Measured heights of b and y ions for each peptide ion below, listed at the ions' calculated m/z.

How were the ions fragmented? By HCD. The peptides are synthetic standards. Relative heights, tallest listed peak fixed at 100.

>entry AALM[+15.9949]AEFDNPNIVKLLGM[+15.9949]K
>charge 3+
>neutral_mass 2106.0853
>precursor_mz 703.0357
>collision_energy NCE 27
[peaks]
{143.081, 9} [b2]
{147.113, 7} [y1]
{256.166, 29} [b3]
{351.170, 11} [y3]
{403.201, 24} [b4]
{464.254, 8} [y4]
{474.238, 14} [b5]
{564.844, 15} [y10^2+]
{577.338, 8} [y5]
{603.281, 8} [b6]
{621.866, 19} [y11^2+]
{679.379, 24} [y12^2+]
{705.433, 5} [y6]
{752.913, 37} [y13^2+]
{804.501, 9} [y7]
{817.435, 45} [y14^2+]
{852.953, 100} [y15^2+]
{926.471, 47} [y16^2+]
{983.013, 9} [y17^2+]
{1128.681, 8} [y10]

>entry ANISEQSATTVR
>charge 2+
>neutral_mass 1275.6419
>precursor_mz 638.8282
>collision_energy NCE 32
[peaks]
{175.119, 8} [y1]
{186.087, 89} [b2]
{274.187, 3} [y2]
{299.171, 12} [b3]
{375.235, 6} [y3]
{381.709, 1} [y7^2+]
{386.203, 5} [b4]
{446.230, 1} [y8^2+]
{476.283, 11} [y4]
{489.746, 1} [y9^2+]
{515.246, 1} [b5]
{546.288, 2} [y10^2+]
{547.320, 14} [y5]
{603.310, 1} [y11^2+]
{634.352, 38} [y6]
{643.305, 1} [b6]
{730.337, 1} [b7]
{762.410, 40} [y7]
{801.374, 1} [b8]
{891.453, 36} [y8]
{978.485, 100} [y9]
{1091.569, 15} [y10]
{1102.537, 1} [b11]
{1205.612, 1} [y11]

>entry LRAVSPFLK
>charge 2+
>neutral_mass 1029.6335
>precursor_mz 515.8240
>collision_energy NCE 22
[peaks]
{147.113, 84} [y1]
{260.197, 42} [y2]
{270.192, 9} [b2]
{312.695, 19} [b6^2+]
{407.265, 4} [y3]
{440.298, 7} [b4]
{442.771, 25} [b8^2+]
{504.318, 13} [y4]
{527.330, 20} [b5]
{591.350, 8} [y5]
{761.456, 14} [y7]
{771.451, 79} [b7]
{884.535, 100} [b8]

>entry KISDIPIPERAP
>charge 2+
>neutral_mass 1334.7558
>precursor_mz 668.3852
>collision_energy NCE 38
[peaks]
{116.071, 13} [y1]
{187.108, 4} [y2]
{242.186, 7} [b2]
{329.218, 5} [b3]
{343.209, 11} [y3]
{444.245, 14} [b4]
{557.329, 5} [b5]
{569.304, 26} [y5]
{682.388, 9} [y6]
{767.466, 2} [b7]
{779.441, 100} [y7]
{892.525, 34} [y8]
{1007.552, 6} [y9]
{1094.584, 28} [y10]
{1207.668, 7} [y11]

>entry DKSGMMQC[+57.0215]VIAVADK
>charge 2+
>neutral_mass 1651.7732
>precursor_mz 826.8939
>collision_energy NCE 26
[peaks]
{147.113, 26} [y1]
{244.129, 49} [b2]
{262.140, 31} [y2]
{331.161, 14} [b3]
{333.177, 100} [y3]
{432.245, 37} [y4]
{503.282, 56} [y5]
{519.214, 19} [b9^2+]
{519.223, 19} [b5]
{616.366, 18} [y6]
{650.264, 12} [b6]
{769.380, 13} [y14^2+]
{875.466, 39} [y8]
{1003.524, 38} [y9]
{1037.421, 29} [b9]
{1134.565, 67} [y10]
{1150.505, 34} [b10]
{1221.542, 37} [b11]
{1320.611, 36} [b12]
{1322.627, 33} [y12]
{1409.659, 62} [y13]

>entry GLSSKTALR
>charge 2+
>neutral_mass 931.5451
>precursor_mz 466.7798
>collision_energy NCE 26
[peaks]
{171.113, 23} [b2]
{175.119, 16} [y1]
{258.145, 12} [b3]
{288.203, 2} [y2]
{294.695, 4} [y5^2+]
{338.211, 16} [y6^2+]
{345.177, 2} [b4]
{359.240, 10} [y3]
{381.727, 100} [y7^2+]
{438.269, 12} [y8^2+]
{460.288, 50} [y4]
{473.272, 2} [b5]
{588.383, 22} [y5]
{675.415, 34} [y6]
{758.441, 3} [b8]
{762.447, 71} [y7]

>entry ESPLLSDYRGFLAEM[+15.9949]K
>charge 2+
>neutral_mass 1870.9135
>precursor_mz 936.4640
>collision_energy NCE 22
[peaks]
{147.113, 8} [y1]
{217.082, 3} [b2]
{294.148, 53} [y2]
{314.135, 5} [b3]
{423.191, 14} [y3]
{427.219, 14} [b4]
{494.228, 22} [y4]
{540.303, 22} [b5]
{565.787, 6} [y9^2+]
{607.312, 13} [y5]
{627.335, 10} [b6]
{666.816, 4} [y11^2+]
{723.358, 6} [y12^2+]
{742.362, 26} [b7]
{789.894, 5} [b14^2+]
{811.402, 9} [y7]
{828.427, 100} [y14^2+]
{863.411, 12} [b15^2+]
{871.943, 40} [y15^2+]
{967.503, 5} [y8]
{1061.526, 9} [b9]
{1130.566, 37} [y9]
{1245.593, 8} [y10]
{1265.616, 7} [b11]
{1332.625, 26} [y11]
{1378.700, 15} [b12]
{1445.709, 8} [y12]
{1449.737, 14} [b13]
{1578.780, 27} [b14]

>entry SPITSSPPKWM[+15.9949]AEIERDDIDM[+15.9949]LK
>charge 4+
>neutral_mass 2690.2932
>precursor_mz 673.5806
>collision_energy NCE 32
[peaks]
{147.113, 41} [y1]
{185.092, 76} [b2]
{260.197, 8} [y2]
{298.176, 22} [b3]
{399.224, 22} [b4]
{407.232, 19} [y3]
{511.253, 6} [y8^2+]
{635.343, 11} [y5]
{674.661, 17} [y16^3+]
{707.011, 100} [y17^3+]
{736.022, 22} [y18^3+]
{765.033, 31} [y19^3+]
{798.715, 90} [y20^3+]
{805.874, 8} [y13^2+]
{836.410, 28} [y21^3+]
{898.913, 20} [y14^2+]
{1011.487, 31} [y16^2+]
{1060.014, 25} [y17^2+]

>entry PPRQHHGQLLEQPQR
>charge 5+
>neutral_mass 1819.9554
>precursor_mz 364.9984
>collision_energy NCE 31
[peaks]
{175.119, 23} [y1]
{200.619, 14} [y3^2+]
{270.809, 1} [b7^3+]
{303.178, 22} [y2]
{313.495, 16} [b8^3+]
{351.190, 4} [b9^3+]
{377.199, 8} [b6^2+]
{400.230, 40} [y3]
{405.710, 17} [b7^2+]
{469.739, 100} [b8^2+]
{479.272, 1} [b4]
{526.281, 50} [b9^2+]
{582.823, 9} [b10^2+]
{616.331, 8} [b5]
{647.344, 1} [b11^2+]
{753.390, 3} [b6]
{810.412, 1} [b7]

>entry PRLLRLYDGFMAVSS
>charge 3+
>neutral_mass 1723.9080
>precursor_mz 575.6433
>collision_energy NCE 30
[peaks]
{106.050, 13} [y1]
{193.082, 32} [y2]
{292.150, 1} [y3]
{456.793, 1} [b7^2+]
{514.306, 17} [b8^2+]
{542.817, 3} [b9^2+]
{616.351, 17} [b10^2+]
{681.871, 34} [b11^2+]
{717.390, 100} [b12^2+]
{766.924, 51} [b13^2+]
{810.440, 9} [b14^2+]

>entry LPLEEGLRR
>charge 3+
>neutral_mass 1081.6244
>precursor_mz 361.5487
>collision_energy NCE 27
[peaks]
{175.119, 3} [y1]
{211.144, 4} [b2]
{251.166, 3} [y4^2+]
{315.688, 4} [y5^2+]
{380.209, 13} [y6^2+]
{436.751, 46} [y7^2+]
{485.277, 100} [y8^2+]
{501.326, 1} [y4]
{630.368, 1} [y5]
{759.411, 1} [y6]
{872.495, 1} [y7]

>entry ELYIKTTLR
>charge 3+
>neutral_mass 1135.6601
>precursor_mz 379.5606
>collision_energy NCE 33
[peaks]
{175.119, 73} [y1]
{243.134, 3} [b2]
{288.203, 17} [y2]
{309.700, 22} [y5^2+]
{366.242, 10} [y6^2+]
{389.251, 30} [y3]
{406.197, 1} [b3]
{447.774, 9} [y7^2+]
{490.298, 100} [y4]
{519.281, 2} [b4]
{618.393, 78} [y5]
{731.477, 9} [y6]

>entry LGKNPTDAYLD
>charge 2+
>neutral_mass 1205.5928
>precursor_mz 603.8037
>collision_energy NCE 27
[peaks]
{134.045, 9} [y1]
{171.113, 5} [b2]
{247.129, 100} [y2]
{299.208, 7} [b3]
{363.693, 4} [b7^2+]
{399.211, 26} [b8^2+]
{410.192, 9} [y3]
{413.251, 27} [b4]
{480.743, 60} [b9^2+]
{510.303, 2} [b5]
{537.285, 28} [b10^2+]
{547.262, 1} [y10^2+]
{596.256, 1} [y5]
{611.351, 6} [b6]
{697.304, 1} [y6]
{726.378, 11} [b7]
{794.357, 8} [y7]
{797.415, 47} [b8]
{908.400, 2} [y8]
{960.479, 100} [b9]
{1036.495, 3} [y9]
{1073.563, 3} [b10]
{1093.516, 7} [y10]

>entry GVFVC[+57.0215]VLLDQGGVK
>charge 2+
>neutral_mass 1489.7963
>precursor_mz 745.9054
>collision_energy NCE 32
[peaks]
{147.113, 9} [y1]
{157.097, 13} [b2]
{246.181, 3} [y2]
{303.203, 5} [y3]
{304.166, 88} [b3]
{360.224, 21} [y4]
{403.234, 13} [b4]
{415.243, 4} [y8^2+]
{488.283, 33} [y5]
{544.792, 6} [y10^2+]
{563.265, 9} [b5]
{603.310, 48} [y6]
{662.333, 5} [b6]
{716.394, 60} [y7]
{717.395, 15} [y13^2+]
{775.417, 3} [b7]
{829.478, 88} [y8]
{888.501, 1} [b8]
{928.546, 53} [y9]
{1088.577, 100} [y10]
{1187.645, 27} [y11]
{1334.714, 5} [y12]